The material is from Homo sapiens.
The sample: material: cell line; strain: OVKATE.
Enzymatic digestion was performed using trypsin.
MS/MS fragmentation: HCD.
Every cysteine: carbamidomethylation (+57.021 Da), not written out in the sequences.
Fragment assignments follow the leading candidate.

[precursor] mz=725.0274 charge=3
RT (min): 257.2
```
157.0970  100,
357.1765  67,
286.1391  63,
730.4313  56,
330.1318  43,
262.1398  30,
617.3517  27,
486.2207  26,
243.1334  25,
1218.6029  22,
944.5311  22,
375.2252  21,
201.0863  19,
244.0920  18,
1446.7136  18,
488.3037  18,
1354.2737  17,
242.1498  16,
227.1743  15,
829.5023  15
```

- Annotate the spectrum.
  157.0970 is b1+; 201.0863 is int(EA); 227.1743 is int(LL); 242.1498 is int(LQ); 243.1334 is int(EL); 244.0920 is int(QD); 262.1398 is y2+; 286.1391 is b2+; 330.1318 is int(EAE); 357.1765 is b3+; 375.2252 is y3+; 486.2207 is b4+; 488.3037 is y4+; 617.3517 is y5+; 730.4313 is y6+; 829.5023 is y7+; 944.5311 is y8+; 1218.6029 is y10+; 1446.7136 is y12+

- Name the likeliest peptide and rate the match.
  [Carbamyl]-IEAELQDICNDVLELLDK, very high

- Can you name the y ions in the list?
  y2, y3, y4, y5, y6, y7, y8, y10 and y12.

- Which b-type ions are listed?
  b1, b2, b3 and b4.